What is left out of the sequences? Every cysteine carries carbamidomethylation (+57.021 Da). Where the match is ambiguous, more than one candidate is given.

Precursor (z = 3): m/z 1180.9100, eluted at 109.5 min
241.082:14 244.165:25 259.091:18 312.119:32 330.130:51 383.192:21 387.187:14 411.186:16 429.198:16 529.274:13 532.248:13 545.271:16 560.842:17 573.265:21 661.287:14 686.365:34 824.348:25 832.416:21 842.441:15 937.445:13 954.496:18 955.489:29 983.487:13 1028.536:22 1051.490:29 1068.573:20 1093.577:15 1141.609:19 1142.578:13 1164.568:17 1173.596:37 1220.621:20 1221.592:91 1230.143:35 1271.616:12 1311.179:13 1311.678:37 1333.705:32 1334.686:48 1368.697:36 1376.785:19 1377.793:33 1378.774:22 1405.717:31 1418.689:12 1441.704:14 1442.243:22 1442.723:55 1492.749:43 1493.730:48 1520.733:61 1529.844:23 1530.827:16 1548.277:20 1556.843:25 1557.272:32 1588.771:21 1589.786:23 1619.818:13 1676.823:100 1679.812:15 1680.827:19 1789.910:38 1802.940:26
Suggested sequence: EEAVQTFNYLCDLIESNHPIVLGPNN(+0.98)TNLPK [30%]; or EEAVQTFNYLCDLIESNHPIVLGPN(+0.98)NTNLPK [30%]; or EEAVQTFNYLCDLIESNHPIVLGPNNTN(+0.98)LPK [30%]
Organism: Homo sapiens; Precursor neutral mass: 3539.708 Da
Fragment ions (first sequence): 244.165 y2, 955.489 y9, 1068.573 y10, 1377.793 y13, 1093.577 y20++, 1173.596 y21++, 1230.143 y22++, 1311.678 y23++, 1368.697 y24++, 1442.243 y25++, 1492.749 y26++, 259.091 b2, 330.130 b3, 429.198 b4, 1164.568 y21-H2O++, 1548.277 y27-NH3++, 241.082 b2-H2O, 312.119 b3-H2O, 411.186 b4-H2O, 1418.689 b25-H2O++
Apparently also in the isolation window: GSELWLGVDALGLNIYEQNDR (2+), giving 387.187 b4, 532.248 y4, 573.265 b5, 842.441 b8, 937.445 y7, 1051.490 y8, 1221.592 y10, 1405.717 y12, 1520.733 y13, 1619.818 y14, 1676.823 y15, 1789.910 y16

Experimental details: Taxon: Homo sapiens. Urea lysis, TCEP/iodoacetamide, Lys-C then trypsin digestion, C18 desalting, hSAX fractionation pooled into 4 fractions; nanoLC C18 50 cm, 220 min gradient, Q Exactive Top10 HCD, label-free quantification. Sample details: strain: NB4; material: cells; medium: RPMI-1640; method: label-free nanoLC-MS/MS, Q Exactive, Top10 HCD. Peptides were produced with trypsin as the protease. The method of fragmentation was HCD.